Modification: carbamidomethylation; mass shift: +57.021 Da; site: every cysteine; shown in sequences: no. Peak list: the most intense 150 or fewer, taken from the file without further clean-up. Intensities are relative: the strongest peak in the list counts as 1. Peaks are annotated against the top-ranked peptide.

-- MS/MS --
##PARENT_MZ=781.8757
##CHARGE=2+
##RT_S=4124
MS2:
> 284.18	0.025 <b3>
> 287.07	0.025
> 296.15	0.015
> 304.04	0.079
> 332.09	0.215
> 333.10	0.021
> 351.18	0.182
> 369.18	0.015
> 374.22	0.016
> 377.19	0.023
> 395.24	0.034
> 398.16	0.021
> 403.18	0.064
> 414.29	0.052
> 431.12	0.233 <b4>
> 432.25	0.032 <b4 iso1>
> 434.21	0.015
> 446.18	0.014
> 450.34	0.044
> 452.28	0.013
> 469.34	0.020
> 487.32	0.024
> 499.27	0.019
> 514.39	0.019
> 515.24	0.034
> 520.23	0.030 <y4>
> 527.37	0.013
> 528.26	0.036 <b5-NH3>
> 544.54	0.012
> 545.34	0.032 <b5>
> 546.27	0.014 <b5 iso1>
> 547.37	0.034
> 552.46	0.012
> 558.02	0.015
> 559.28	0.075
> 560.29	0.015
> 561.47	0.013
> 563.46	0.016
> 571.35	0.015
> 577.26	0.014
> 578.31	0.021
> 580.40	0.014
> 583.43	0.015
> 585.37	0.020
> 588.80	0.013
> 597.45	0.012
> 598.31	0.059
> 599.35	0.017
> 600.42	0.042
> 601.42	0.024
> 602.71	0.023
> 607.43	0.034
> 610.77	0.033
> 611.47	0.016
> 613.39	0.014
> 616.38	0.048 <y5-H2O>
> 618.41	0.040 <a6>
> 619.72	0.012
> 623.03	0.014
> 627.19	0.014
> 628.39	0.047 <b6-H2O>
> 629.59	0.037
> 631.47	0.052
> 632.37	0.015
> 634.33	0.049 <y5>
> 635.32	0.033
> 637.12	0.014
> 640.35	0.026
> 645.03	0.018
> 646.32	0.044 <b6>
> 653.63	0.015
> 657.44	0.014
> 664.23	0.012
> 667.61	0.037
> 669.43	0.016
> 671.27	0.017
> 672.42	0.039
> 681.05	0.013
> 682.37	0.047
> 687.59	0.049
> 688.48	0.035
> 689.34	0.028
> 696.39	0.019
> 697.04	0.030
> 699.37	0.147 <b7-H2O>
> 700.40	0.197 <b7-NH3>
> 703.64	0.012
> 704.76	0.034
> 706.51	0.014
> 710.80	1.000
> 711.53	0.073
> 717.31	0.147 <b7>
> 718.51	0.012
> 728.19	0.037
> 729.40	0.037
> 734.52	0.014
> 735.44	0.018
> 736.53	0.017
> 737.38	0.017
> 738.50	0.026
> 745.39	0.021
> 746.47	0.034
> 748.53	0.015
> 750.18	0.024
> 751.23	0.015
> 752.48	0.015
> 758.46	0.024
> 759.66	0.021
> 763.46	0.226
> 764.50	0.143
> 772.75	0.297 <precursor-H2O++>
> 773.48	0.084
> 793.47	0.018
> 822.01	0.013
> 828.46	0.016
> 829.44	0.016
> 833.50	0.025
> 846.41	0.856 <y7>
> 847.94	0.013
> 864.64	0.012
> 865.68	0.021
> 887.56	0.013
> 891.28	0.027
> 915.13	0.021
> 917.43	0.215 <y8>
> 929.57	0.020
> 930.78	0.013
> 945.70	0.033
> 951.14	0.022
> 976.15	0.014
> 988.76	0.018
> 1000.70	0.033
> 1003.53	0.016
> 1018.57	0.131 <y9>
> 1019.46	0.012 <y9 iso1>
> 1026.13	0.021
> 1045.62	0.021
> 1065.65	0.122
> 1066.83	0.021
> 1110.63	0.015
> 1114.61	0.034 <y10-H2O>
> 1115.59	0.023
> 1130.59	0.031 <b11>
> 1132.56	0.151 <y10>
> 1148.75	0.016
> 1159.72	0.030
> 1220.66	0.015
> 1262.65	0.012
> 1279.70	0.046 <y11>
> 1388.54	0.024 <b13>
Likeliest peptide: VALFNTAPDNSEER
Probability correct: 0.99
Modified residues: none; Formula: C66H103N19O25; Calculated monoisotopic mass: 1561.7372 Da; Error: -0.3 ppm; Matched intensity: 38%; Bond coverage: 9 of 13; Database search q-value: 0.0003; Source protein: AB hydrolase superfamily protein YclE (yclE, P94407); Protein's organism: Bacillus subtilis; Order taken from the database: V1-L3, P8-D9

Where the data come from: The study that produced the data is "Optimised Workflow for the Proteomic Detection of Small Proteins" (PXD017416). In terms of species, the sample is from Bacillus subtilis subsp. subtilis str. 168. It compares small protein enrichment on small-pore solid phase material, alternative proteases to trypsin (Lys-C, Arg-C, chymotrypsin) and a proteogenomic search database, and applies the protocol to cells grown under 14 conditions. Peptides were produced with trypsin as the protease. Ion dissociation was performed by CID. Low-resolution MS/MS; allow 0.5 m/z on fragment masses.